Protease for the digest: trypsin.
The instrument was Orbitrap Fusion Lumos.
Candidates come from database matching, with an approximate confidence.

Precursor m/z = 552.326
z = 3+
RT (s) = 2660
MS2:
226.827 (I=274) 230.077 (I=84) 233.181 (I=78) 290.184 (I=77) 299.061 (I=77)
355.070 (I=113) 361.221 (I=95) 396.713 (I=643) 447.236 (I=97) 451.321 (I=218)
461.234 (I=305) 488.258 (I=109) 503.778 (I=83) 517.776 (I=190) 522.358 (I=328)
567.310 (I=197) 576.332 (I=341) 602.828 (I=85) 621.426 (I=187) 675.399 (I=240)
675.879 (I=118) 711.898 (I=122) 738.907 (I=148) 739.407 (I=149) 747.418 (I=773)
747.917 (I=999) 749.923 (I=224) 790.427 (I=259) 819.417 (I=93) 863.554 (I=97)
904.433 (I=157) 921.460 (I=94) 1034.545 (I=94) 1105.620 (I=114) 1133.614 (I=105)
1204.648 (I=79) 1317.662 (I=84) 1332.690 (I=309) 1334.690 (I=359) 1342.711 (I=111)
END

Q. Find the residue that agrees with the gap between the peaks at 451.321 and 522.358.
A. The gap equals 71.037 and corresponds to alanine (A), which has a residue mass of 71.037.

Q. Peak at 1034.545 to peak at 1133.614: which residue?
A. The spacing comes out at 99.069. That corresponds to valine (V), residue mass 99.068.

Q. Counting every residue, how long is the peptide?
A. A total of 9 residues.

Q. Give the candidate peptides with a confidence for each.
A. (tmtpro)-TRDN(deam)EIVAK(tmtpro) [95%]

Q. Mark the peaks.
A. 451.32 y1 | 522.36 y2 | 621.43 y3 | 863.55 y5 | 396.71 b4(2+) | 921.46 b5 | 461.23 b5(2+) | 1034.55 b6 | 517.78 b6(2+) | 1133.61 b7 | 567.31 b7(2+) | 1204.65 b8 | 602.83 b8(2+) | 904.43 b5-NH3 | 1105.62 a7

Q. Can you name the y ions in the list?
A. y1, y2, y3 and y5.

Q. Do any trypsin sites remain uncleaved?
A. The count is 1, after R2.